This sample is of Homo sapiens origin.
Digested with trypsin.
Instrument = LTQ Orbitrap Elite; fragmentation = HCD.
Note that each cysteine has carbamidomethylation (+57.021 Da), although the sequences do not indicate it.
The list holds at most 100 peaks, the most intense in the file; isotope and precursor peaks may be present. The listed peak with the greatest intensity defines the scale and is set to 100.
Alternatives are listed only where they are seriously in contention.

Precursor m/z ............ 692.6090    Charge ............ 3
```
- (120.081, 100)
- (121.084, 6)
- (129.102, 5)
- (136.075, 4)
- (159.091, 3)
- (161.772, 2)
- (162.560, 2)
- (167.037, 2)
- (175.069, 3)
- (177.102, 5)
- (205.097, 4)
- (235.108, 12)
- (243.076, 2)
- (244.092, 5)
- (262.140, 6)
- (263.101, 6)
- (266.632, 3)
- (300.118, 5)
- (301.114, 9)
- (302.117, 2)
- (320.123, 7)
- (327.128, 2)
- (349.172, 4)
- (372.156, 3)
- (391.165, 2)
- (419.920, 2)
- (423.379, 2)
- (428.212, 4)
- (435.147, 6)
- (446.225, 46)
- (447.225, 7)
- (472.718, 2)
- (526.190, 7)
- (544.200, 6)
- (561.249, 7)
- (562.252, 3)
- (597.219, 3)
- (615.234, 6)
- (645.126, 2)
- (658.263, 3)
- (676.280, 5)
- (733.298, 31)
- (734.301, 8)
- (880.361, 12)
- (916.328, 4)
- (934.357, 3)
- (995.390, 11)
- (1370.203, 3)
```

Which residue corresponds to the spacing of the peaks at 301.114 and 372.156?
Taking the difference yields 71.042, in agreement with alanine (A), residue mass 71.037.

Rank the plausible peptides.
{"AGGDAGDAFDGFDFGDDPSDK": 0.99}

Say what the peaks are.
120.081,Imm-F
121.084,Imm-F isotope
129.102,y1-H2O
177.102,GF-CO internal
205.097,GF internal
235.108,FD-CO internal
244.092,GDA internal
262.140,y2
263.101,FD internal
300.118,DPS internal
301.114,b4
302.117,b4 isotope
320.123,FDG internal
349.172,y3
372.156,b5
428.212,y4-H2O
446.225,y4
447.225,y4 isotope
526.190,b7-H2O
544.200,b7
561.249,y5
562.252,y5 isotope
597.219,b8-H2O
615.234,b8
658.263,y6-H2O
676.280,y6
733.298,y7
734.301,y7 isotope
880.361,y8
934.357,b11
995.390,y9

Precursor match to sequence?
Theory gives m/z 692.6082; the error is then +1.1 ppm.